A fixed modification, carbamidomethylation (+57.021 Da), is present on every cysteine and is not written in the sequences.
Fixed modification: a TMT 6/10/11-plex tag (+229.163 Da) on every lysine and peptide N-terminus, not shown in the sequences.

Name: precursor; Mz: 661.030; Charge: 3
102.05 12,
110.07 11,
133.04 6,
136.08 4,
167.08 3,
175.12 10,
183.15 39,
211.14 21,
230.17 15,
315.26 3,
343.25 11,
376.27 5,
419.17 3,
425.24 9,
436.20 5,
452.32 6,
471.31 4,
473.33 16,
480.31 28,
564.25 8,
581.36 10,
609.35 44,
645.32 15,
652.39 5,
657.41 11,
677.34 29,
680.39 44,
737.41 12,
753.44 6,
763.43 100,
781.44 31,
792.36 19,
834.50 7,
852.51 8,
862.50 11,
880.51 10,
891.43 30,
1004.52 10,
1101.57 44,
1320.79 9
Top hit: LHEATVPIVDIQTCR
Reliability: confident
Modifications: only the fixed ones
Elemental formula: C83[13C]4H146N23[15N]O26S
Monoisotopic mass: 1980.0665 Da
Intensity explained: 87%
Backbone bonds with an ion: 13 of 14
Protein: Peptidase S1 domain-containing protein (NEMVEDRAFT_v1g164017, A7RXZ9)
Protein positions: 132-146
Protein's organism: Nematostella vectensis
Observed mass: 1980.068 Da
Peak labels: 102.05 immonium E, 110.07 immonium H, 133.04 immonium C(cam), 175.12 y1, 183.15 internal PI-CO, 211.14 internal PI, 230.17 cleaved tag, 315.26 a1, 343.25 b1, 419.17 y3-NH3, 425.24 internal PIVD, 436.20 y3, 452.32 a2, 480.31 b2, 564.25 y4, 581.36 a3, 609.35 b3, 652.39 a4, 677.34 y5, 680.39 b4, 753.44 a5, 763.43 b5-H2O, 781.44 b5, 792.36 y6, 852.51 a6, 862.50 b6-H2O, 880.51 b6, 891.43 y7, 1004.52 y8, 1101.57 y9

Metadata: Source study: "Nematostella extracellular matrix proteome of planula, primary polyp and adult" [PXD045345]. Source species: Nematostella vectensis. Sample details: material: decellularized mesoglea (extracellular matrix). The digest was prepared with trypsin. MS/MS acquired on Q Exactive.